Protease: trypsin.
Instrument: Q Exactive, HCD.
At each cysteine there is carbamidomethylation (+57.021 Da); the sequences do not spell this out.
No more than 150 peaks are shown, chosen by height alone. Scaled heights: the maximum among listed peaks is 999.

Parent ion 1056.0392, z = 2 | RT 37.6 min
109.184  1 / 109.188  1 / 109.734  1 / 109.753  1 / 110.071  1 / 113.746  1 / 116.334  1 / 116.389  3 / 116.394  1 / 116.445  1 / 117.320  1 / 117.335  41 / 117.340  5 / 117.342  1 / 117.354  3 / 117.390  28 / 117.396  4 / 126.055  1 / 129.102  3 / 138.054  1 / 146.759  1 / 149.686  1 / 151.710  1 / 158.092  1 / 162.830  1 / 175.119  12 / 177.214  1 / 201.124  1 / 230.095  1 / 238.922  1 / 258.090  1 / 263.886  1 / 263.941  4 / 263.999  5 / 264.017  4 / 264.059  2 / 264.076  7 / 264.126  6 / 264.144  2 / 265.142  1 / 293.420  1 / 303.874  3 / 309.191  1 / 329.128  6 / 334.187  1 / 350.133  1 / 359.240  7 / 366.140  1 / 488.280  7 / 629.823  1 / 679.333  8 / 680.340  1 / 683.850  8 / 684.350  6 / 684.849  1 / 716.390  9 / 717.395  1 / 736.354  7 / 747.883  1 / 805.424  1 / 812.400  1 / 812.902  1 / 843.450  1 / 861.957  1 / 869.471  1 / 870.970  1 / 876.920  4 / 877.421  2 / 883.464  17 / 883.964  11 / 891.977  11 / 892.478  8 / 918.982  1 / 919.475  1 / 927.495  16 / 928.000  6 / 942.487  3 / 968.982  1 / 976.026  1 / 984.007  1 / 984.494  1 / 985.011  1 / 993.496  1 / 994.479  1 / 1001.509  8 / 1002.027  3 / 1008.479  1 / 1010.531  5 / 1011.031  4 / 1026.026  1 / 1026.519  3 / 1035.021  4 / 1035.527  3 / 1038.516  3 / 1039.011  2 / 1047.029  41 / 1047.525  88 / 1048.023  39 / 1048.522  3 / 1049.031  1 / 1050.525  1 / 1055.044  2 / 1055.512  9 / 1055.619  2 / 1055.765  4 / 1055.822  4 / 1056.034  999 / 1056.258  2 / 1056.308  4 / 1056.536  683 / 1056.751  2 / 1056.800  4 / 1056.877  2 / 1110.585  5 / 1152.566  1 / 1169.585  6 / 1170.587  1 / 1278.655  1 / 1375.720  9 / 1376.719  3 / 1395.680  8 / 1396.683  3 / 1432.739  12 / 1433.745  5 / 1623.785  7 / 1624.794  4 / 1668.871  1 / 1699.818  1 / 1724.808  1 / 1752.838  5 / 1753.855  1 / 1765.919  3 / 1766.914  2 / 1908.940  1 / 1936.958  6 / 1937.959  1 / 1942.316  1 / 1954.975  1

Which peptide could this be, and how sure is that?
1. CPAPPRGPPAPAPEVEELAR (0.99)

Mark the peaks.
158.092 y1-NH3, 175.119 y1, 230.095 a2, 258.090 b2, 329.128 b3, 359.240 y3, 488.280 y4, 679.333 b6, 680.340 b6 isotope, 716.390 y6, 717.395 y6 isotope, 736.354 b7, 747.883 b15++, 812.400 b16++, 812.902 b16++ isotope, 843.450 y16++, 876.920 b17++, 877.421 b17++ isotope, 883.464 y17-NH3++, 883.964 y17-NH3++ isotope, 891.977 y17++, 892.478 y17++ isotope, 918.982 y18-NH3++, 919.475 y18-NH3++ isotope, 927.495 y18++, 928.000 y18++ isotope, 942.487 y8, 968.982 b19++, 976.026 y19++, 1047.029 precursor-H2O++, 1047.525 precursor-NH3++, 1048.023 precursor-NH3++ isotope, 1048.522 precursor-NH3++ 2nd isotope, 1049.031 precursor-NH3++ 3rd isotope, 1056.034 precursor++, 1056.536 precursor++ isotope, 1110.585 y10, 1152.566 b12-NH3, 1169.585 b12, 1170.587 b12 isotope, 1278.655 y12, 1375.720 y13, 1376.719 y13 isotope, 1395.680 b14, 1396.683 b14 isotope, 1432.739 y14, 1433.745 y14 isotope, 1623.785 b16, 1624.794 b16 isotope, 1668.871 y16-NH3, 1752.838 b17, 1753.855 b17 isotope, 1765.919 y17-NH3, 1766.914 y17-NH3 isotope, 1936.958 b19, 1937.959 b19 isotope

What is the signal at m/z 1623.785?
The ion b16 accounts for m/z 1623.785: the first 16 residues (CPAPPRGPPAPAPEVE), charge 1+.

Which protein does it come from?
Nestin (NES, P48681), residues 161 to 180.